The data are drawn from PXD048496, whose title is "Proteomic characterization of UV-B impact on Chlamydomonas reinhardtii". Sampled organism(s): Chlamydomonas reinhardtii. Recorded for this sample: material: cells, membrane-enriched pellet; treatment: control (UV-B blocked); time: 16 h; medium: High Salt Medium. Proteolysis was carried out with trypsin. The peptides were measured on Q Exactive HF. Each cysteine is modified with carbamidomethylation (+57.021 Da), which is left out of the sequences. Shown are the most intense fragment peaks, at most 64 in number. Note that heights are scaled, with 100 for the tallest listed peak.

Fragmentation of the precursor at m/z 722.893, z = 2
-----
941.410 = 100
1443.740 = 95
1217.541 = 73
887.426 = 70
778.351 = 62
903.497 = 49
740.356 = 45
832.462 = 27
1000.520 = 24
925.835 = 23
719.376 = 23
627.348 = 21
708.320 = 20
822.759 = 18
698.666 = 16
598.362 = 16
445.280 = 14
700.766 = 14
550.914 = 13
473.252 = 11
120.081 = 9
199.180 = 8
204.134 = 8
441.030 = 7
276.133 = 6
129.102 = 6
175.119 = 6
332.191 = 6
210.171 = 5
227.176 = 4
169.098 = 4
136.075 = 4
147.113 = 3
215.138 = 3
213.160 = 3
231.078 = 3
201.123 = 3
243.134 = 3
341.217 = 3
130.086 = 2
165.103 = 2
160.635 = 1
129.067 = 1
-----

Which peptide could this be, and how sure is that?
  EREPLDFIIGAGK [confident, 99%]

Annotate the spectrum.
887.426	b(7)
740.356	b(6)
1000.520	b(8)
445.280	y(5)
120.081	immonium F
204.134	y(2)
129.102	y(1)-18
332.191	y(4)
147.113	y(1)
130.086	y(1)-17